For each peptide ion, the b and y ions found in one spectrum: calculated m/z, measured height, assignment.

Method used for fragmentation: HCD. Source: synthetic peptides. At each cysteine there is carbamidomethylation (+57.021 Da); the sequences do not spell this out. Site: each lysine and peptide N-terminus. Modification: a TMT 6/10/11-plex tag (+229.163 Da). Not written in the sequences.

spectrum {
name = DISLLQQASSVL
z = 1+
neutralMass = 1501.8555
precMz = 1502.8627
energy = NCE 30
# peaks
345.197 → 140 "b1"
458.281 → 240 "b2"
545.313 → 270 "b3"
658.397 → 569 "b4"
732.389 → 60 "y7"
771.481 → 999 "b5"
899.540 → 879 "b6"
1027.599 → 899 "b7"
1098.636 → 949 "b8"
1185.668 → 609 "b9"
1272.700 → 509 "b10"
1371.768 → 719 "b11"
}

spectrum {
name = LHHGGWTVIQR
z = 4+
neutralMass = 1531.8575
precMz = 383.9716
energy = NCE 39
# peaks
175.119 → 599 "y1"
208.634 → 40 "y3 2+"
240.660 → 10 "b2 2+"
303.178 → 509 "y2"
309.190 → 210 "b3 2+"
337.700 → 390 "b4 2+"
340.186 → 10 "b7 3+"
343.254 → 350 "b1"
366.211 → 509 "b5 2+"
416.262 → 999 "y3"
459.251 → 80 "b6 2+"
480.313 → 769 "b2"
509.775 → 40 "b7 2+"
515.330 → 130 "y4"
616.378 → 20 "y5"
617.372 → 100 "b3"
674.394 → 40 "b4"
731.415 → 60 "b5"
}

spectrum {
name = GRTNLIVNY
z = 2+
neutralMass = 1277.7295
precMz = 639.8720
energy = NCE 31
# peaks
182.081 → 55 "y1"
296.124 → 222 "y2"
386.237 → 166 "b5 2+"
442.779 → 611 "b6 2+"
492.314 → 721 "b7 2+"
549.335 → 999 "b8 2+"
771.467 → 111 "b5"
884.552 → 333 "b6"
983.620 → 278 "b7"
1097.663 → 55 "b8"
}

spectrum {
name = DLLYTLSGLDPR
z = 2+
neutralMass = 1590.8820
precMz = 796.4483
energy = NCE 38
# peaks
175.119 → 110 "y1"
272.172 → 999 "y2"
345.197 → 80 "b1"
458.281 → 80 "b2"
571.365 → 100 "b3"
734.429 → 60 "b4"
835.476 → 40 "b5"
948.560 → 20 "b6"
1035.592 → 10 "b7"
1320.725 → 40 "b10"
}

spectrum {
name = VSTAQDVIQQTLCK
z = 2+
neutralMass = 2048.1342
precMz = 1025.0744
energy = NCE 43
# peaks
329.239 → 739 "b1"
376.276 → 420 "y1"
416.271 → 440 "b2"
517.318 → 370 "b3"
536.306 → 430 "y2"
588.355 → 260 "b4"
649.390 → 180 "y3"
716.414 → 130 "b5"
750.438 → 160 "y4"
831.441 → 999 "b6"
878.497 → 90 "y5"
930.509 → 260 "b7"
1006.555 → 80 "y6"
1043.593 → 110 "b8"
1119.639 → 30 "y7"
1171.652 → 50 "b9"
1218.708 → 30 "y8"
1299.711 → 20 "b10"
1333.735 → 10 "y9"
}

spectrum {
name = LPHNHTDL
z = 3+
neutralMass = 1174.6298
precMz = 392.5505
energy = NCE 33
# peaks
132.102 → 340 "y1"
247.129 → 190 "y2"
289.187 → 260 "b3 2+"
343.254 → 999 "b1"
346.208 → 330 "b4 2+"
414.738 → 390 "b5 2+"
440.307 → 210 "b2"
465.261 → 90 "b6 2+"
522.775 → 410 "b7 2+"
577.366 → 260 "b3"
691.409 → 460 "b4"
}

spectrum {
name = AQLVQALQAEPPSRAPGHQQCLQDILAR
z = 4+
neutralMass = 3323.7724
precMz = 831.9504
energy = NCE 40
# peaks
175.119 → 470 "y1"
246.156 → 60 "y2"
301.207 → 130 "b1"
359.240 → 80 "y3"
429.266 → 430 "b2"
472.324 → 490 "y4"
542.350 → 999 "b3"
587.351 → 90 "y5"
641.418 → 799 "b4"
715.410 → 120 "y6"
768.391 → 360 "y13 2+"
769.477 → 609 "b5"
828.494 → 90 "y7"
840.514 → 699 "b6"
928.484 → 60 "y25 3+"
953.598 → 210 "b7"
974.003 → 90 "y17 2+"
988.524 → 140 "y8"
989.520 → 130 "b25 3+"
1022.529 → 519 "y18 2+"
1081.657 → 60 "b8"
1087.050 → 40 "y19 2+"
1116.583 → 130 "y9"
1122.569 → 130 "y20 2+"
1152.694 → 50 "b9"
1186.598 → 50 "y21 2+"
1244.642 → 60 "y10"
1281.736 → 50 "b10"
1535.775 → 60 "y13"
1606.812 → 50 "y14"
}

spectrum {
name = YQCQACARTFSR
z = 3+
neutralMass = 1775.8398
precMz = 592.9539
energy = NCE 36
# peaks
175.119 → 795 "y1"
262.151 → 122 "y2"
369.206 → 102 "y6 2+"
393.234 → 285 "b1"
409.219 → 122 "y3"
449.222 → 61 "y7 2+"
484.740 → 61 "y8 2+"
510.267 → 387 "y4"
521.292 → 938 "b2"
548.769 → 61 "y9 2+"
628.785 → 143 "y10 2+"
634.297 → 122 "b8 2+"
681.323 → 428 "b3"
684.821 → 184 "b9 2+"
692.814 → 326 "y11 2+"
737.405 → 20 "y6"
758.355 → 143 "b10 2+"
801.871 → 449 "b11 2+"
809.381 → 306 "b4"
880.418 → 999 "b5"
897.436 → 41 "y7"
968.473 → 41 "y8"
1040.449 → 61 "b6"
1111.486 → 41 "b7"
1368.635 → 20 "b9"
}

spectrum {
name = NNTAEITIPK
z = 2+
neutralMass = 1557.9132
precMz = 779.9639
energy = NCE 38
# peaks
344.213 → 90 "b1"
376.276 → 210 "y1"
458.256 → 90 "b2"
473.328 → 999 "y2"
559.304 → 130 "b3"
586.413 → 80 "y3"
630.341 → 110 "b4"
687.460 → 80 "y4"
759.383 → 330 "b5"
872.468 → 200 "b6"
973.515 → 270 "b7"
1086.599 → 130 "b8"
}

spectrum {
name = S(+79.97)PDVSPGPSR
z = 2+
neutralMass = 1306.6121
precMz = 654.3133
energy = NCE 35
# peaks
175.119 → 310 "y1"
359.204 → 50 "y3"
397.169 → 989 "b1"
416.225 → 50 "y4"
513.278 → 420 "y5"
600.310 → 380 "y6"
609.248 → 440 "b3"
699.378 → 949 "y7"
708.317 → 130 "b4"
795.349 → 60 "b5"
814.405 → 50 "y8"
911.458 → 999 "y9"
949.423 → 50 "b7"
1133.508 → 50 "b9"
}

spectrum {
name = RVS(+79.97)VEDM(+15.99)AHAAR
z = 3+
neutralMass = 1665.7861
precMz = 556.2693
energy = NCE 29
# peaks
175.119 → 779 "y1"
193.639 → 130 "b1 2+"
317.193 → 270 "y3"
326.673 → 410 "b3 2+"
336.666 → 170 "y6 2+"
440.728 → 749 "b5 2+"
454.252 → 170 "y4"
498.242 → 999 "b6 2+"
525.289 → 290 "y5"
672.325 → 290 "y6"
675.807 → 120 "b9 2+"
746.844 → 160 "b11 2+"
787.352 → 290 "y7"
916.394 → 130 "y8"
}

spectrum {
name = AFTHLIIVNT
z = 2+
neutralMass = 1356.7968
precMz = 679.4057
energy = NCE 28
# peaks
234.108 → 80 "y2"
333.177 → 40 "y3"
400.237 → 739 "b5 2+"
446.261 → 30 "y4"
456.779 → 999 "b6 2+"
513.321 → 769 "b7 2+"
562.855 → 200 "b8 2+"
619.877 → 100 "b9 2+"
686.382 → 60 "b4"
799.466 → 60 "b5"
912.550 → 70 "b6"
1025.635 → 40 "b7"
1124.703 → 10 "b8"
}

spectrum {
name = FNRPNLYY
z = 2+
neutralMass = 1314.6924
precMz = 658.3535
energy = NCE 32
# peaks
182.081 → 250 "y1"
345.145 → 466 "y2"
377.239 → 316 "b1"
413.216 → 50 "y6 2+"
429.743 → 416 "b5 2+"
486.285 → 583 "b6 2+"
491.282 → 283 "b2"
567.817 → 999 "b7 2+"
647.383 → 300 "b3"
669.324 → 200 "y5"
825.425 → 133 "y6"
858.478 → 133 "b5"
939.468 → 300 "y7"
971.562 → 216 "b6"
1134.626 → 50 "b7"
}

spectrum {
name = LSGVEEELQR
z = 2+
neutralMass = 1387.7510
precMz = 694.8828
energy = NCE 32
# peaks
175.119 → 909 "y1"
303.178 → 90 "y2"
343.254 → 719 "b1"
416.262 → 539 "y3"
430.286 → 270 "b2"
487.308 → 170 "b3"
545.304 → 430 "y4"
586.376 → 420 "b4"
674.347 → 400 "y5"
715.419 → 609 "b5"
803.389 → 160 "y6"
844.461 → 609 "b6"
902.458 → 80 "y7"
959.479 → 270 "y8"
973.504 → 999 "b7"
1046.511 → 899 "y9"
1086.588 → 370 "b8"
1214.647 → 290 "b9"
}